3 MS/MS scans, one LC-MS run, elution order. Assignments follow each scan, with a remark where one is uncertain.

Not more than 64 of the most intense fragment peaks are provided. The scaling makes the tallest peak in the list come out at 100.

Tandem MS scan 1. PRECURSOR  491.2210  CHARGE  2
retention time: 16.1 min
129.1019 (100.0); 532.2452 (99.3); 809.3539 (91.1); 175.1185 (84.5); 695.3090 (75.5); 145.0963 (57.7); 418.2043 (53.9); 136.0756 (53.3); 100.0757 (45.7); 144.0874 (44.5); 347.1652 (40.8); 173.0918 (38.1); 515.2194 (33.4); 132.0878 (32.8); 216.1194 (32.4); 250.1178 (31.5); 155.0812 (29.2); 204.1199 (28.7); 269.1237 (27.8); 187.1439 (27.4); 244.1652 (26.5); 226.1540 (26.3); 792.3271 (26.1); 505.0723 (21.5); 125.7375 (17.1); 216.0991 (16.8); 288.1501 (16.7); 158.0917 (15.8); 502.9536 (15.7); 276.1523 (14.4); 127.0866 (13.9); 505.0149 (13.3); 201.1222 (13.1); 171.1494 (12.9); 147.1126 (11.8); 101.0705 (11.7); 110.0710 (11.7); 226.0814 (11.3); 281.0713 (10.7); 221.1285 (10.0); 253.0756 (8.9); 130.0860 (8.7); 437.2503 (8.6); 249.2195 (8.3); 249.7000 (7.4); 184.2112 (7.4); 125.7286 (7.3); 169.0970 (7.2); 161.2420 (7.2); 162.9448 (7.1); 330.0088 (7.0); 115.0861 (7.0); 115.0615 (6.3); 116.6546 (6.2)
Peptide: ATNYNAGDR [0.99]
Species: Homo sapiens
Ions assigned:
* 136.0756 = Imm-Y
* 145.0963 = a2
* 155.0812 = b2-H2O
* 158.0917 = y1-NH3
* 173.0918 = b2
* 175.1185 = y1
* 216.0991 = internal TN
* 269.1237 = b3-H2O
* 347.1652 = y3
* 418.2043 = y4
* 515.2194 = y5-NH3
* 532.2452 = y5
* 695.3090 = y6
* 792.3271 = y7-NH3
* 809.3539 = y7

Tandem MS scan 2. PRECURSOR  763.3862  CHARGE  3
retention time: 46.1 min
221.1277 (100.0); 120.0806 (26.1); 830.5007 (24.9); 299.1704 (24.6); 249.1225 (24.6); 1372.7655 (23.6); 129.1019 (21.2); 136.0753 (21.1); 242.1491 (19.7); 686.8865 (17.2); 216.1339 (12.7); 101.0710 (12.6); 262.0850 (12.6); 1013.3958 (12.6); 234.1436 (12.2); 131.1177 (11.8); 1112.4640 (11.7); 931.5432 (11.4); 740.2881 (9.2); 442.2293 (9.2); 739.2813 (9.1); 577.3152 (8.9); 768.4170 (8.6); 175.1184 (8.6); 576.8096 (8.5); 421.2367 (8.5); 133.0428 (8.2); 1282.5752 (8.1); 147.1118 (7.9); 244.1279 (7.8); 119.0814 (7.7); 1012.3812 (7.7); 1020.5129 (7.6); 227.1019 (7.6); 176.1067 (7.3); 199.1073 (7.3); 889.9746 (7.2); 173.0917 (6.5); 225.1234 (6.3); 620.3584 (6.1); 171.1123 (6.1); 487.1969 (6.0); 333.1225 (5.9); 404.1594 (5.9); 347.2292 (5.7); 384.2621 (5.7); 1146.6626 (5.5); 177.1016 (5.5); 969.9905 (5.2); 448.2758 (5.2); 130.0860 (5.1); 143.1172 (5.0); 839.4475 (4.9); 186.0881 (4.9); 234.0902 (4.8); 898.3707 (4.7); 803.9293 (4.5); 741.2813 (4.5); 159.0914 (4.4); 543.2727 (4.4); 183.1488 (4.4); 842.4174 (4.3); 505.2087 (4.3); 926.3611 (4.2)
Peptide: TFTC(+57.02)TAAYPESKTPLTATLSK [0.99]
Species: Homo sapiens
Ions assigned:
* 120.0806 = Imm-F
* 129.1019 = y1-H2O
* 130.0860 = y1-NH3
* 133.0428 = Imm-C(cam)
* 136.0753 = Imm-Y
* 147.1118 = y1
* 171.1123 = internal TP-CO
* 173.0917 = internal TA
* 199.1073 = internal TP
* 216.1339 = y2-H2O
* 221.1277 = a2
* 227.1019 = internal PE
* 234.0902 = internal TC(+57.02)-CO
* 234.1436 = y2
* 244.1279 = internal TAA
* 249.1225 = b2
* 262.0850 = internal TC(+57.02)
* 333.1225 = internal C(+57.02)TA
* 347.2292 = y3
* 404.1594 = internal C(+57.02)TAA
* 442.2293 = internal PESK
* 448.2758 = y4
* 543.2727 = internal PESKT
* 620.3584 = y6
* 686.8865 = y13^2
* 768.4170 = y14^2
* 803.9293 = y15^2
* 830.5007 = y8
* 839.4475 = y16^2
* 889.9746 = y17^2
* 898.3707 = b8-H2O
* 931.5432 = y9
* 969.9905 = y18^2
* 1020.5129 = y19^2
* 1146.6626 = y11
* 1372.7655 = y13

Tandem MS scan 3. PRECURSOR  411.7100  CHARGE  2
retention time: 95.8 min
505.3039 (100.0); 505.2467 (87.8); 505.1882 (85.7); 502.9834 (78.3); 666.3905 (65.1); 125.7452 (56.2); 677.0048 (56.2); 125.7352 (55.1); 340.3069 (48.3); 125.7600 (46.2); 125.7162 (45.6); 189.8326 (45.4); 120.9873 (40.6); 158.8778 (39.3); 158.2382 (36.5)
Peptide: MGETRTK [0.55]
Ions assigned:
* 505.3039 = y4

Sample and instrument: Species listed for the study: Mycobacterium tuberculosis and Homo sapiens. Sample conditions: extract: FASP tryptic digest. Cleavage enzyme: trypsin. How were the spectra acquired? On Q Exactive, using HCD.